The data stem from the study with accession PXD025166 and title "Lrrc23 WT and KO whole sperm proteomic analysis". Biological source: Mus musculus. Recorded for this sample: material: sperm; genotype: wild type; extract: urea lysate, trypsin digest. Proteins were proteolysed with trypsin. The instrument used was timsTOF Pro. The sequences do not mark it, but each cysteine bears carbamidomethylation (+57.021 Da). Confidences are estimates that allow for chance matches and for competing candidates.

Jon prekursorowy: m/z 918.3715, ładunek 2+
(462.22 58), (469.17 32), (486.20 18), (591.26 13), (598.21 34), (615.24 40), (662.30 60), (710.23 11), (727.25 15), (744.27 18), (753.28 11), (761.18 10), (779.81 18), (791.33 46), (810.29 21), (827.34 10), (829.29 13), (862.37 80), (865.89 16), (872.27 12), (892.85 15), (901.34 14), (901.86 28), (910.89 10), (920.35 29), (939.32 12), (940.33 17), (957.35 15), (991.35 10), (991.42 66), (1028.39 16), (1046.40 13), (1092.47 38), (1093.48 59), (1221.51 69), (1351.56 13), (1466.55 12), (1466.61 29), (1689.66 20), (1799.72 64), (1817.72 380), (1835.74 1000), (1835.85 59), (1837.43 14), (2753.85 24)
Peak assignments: 1835.74 p; 862.37 y(8); 1221.51 y(11); 991.42 y(9); 662.30 y(6); 462.22 y(4); 791.33 y(7); 615.24 b(5); 1092.47 y(10); 598.21 b(5)-NH3; 469.17 b(4)-NH3; 1689.66 b(15); 744.27 b(6); 486.20 b(4); 1028.39 b(9)-NH3; 727.25 b(6)-NH3; 957.35 b(8)-NH3; 591.26 y(5)
Matches:
1. QNQDEETEAEAEEADK, 99%
PTMs: none | Calculated mass: 1834.7341 Da | Explained intensity: 64% | Cleavages seen: 10 of 15 | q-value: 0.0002 | Source protein: IQ domain-containing protein F3 (Iqcf3, Q9D498) | Species: Mus musculus | Observed mass: 1834.728 Da | Order not fixed by the main ion series: Q1-D4, E13-D15